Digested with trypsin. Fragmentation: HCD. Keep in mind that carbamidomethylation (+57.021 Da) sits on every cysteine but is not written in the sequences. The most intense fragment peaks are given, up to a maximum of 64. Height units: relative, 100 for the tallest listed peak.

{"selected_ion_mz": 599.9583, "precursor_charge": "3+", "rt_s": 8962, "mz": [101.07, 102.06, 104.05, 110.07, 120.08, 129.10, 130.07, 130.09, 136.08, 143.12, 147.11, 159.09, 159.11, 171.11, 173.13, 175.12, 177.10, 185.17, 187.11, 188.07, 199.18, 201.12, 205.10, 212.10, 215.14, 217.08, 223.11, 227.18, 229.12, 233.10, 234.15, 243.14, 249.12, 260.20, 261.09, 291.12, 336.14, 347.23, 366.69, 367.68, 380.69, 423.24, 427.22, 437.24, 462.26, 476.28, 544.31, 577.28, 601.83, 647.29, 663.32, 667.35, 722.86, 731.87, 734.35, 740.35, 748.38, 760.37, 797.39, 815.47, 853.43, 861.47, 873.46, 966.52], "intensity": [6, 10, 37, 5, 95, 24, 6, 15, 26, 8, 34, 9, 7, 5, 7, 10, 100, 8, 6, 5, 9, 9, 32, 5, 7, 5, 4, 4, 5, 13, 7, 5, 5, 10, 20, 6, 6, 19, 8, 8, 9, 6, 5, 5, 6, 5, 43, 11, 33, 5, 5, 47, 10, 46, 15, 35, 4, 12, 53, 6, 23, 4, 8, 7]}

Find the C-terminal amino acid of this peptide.
Lysine, symbol K.

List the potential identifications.
GFMEMN[Deamidated]GRGELVESLK (firm, 99%)

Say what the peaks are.
y1 147.11 | y2 260.20 | y3 347.23 | y4 476.28 | y10++ 544.31 | y11++ 601.83 | y12++ 667.35 | y13++ 731.87 | y14++ 797.39 | b2 205.10 | b3 336.14 | y1-H2O 129.10 | y1-NH3 130.09 | y13-H2O++ 722.86 | a2 177.10 | SL-CO internal 173.13 | SL internal 201.12 | EL-CO internal 215.14 | ES internal 217.08 | VE internal 229.12 | ME-CO internal 233.10 | EL internal 243.14 | ME internal 261.09 | E immonium 102.06 | M immonium 104.05 | F immonium 120.08